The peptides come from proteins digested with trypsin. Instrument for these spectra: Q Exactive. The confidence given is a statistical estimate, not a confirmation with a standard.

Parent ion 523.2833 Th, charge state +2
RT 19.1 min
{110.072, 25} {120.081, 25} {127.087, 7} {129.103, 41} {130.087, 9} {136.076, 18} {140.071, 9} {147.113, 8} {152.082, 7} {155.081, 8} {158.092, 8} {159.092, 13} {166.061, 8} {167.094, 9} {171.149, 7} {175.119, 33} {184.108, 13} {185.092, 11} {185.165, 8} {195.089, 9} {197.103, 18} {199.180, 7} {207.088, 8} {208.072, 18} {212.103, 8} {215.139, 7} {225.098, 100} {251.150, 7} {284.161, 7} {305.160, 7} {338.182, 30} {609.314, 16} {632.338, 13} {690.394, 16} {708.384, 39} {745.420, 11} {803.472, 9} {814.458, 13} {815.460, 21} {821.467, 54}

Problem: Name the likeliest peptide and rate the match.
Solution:
  SHLVTWFR (98%)

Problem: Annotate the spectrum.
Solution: 225.098: b2 | 821.467: y6 | 708.384: y5 | 175.119: y1 | 338.182: b3 | 120.081: imm F | 110.072: imm H | 197.103: a2 | 609.314: y4 | 159.092: imm W | 207.088: b2-H2O | 158.092: y1-NH3 | 305.160: y4^2 | 251.150: internal-HL

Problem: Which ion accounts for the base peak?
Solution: m/z: 225.098 | Ion: b2 | Description: the first 2 residues (SH), charge 1+

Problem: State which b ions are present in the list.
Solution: b2 and b3.